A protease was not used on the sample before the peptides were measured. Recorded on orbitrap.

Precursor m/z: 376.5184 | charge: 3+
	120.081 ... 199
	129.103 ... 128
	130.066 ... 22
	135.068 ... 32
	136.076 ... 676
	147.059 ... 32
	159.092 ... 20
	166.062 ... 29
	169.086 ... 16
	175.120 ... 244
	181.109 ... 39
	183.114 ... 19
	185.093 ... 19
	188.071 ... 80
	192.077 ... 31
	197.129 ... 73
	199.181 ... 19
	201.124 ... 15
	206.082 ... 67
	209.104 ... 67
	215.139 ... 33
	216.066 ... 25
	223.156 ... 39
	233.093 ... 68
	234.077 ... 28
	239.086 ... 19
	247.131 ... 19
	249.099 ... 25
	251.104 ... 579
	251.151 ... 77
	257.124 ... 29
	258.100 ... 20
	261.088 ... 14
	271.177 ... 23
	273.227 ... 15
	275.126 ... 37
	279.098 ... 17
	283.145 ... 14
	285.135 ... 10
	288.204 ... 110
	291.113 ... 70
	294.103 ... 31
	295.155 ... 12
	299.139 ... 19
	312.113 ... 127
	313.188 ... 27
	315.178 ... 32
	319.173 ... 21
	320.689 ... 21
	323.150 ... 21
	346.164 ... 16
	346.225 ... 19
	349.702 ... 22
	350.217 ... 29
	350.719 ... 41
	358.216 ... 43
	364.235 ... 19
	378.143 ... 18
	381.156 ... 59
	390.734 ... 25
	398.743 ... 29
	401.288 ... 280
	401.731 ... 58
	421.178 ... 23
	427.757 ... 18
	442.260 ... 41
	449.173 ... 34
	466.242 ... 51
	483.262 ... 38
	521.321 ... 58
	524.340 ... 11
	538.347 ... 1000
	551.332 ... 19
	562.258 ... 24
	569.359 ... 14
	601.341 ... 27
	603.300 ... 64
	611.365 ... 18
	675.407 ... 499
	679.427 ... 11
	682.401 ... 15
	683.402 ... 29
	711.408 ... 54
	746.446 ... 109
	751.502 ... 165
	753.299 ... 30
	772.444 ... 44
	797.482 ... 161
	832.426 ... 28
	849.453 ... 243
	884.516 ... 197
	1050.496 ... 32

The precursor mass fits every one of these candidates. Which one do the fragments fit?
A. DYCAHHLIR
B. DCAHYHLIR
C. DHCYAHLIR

A

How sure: 0.99
Fragment annotation: 136.076 [immonium Y], 175.120 [y1], 181.109 [int. AH-CO], 209.104 [int. AH], 223.156 [int. HL-CO], 247.131 [int. HH-CO], 251.104 [a2], 251.151 [int. HL], 261.088 [b2-H2O], 271.177 [y2-NH3], 275.126 [int. HH], 279.098 [b2], 288.204 [y2], 312.113 [int. CAH], 346.164 [int. AHH], 364.235 [int. HLI], 401.288 [y3], 449.173 [int. CAHH], 521.321 [y4-NH3], 538.347 [y4], 675.407 [y5], 746.446 [y6], 832.426 [y7-NH3], 849.453 [y7]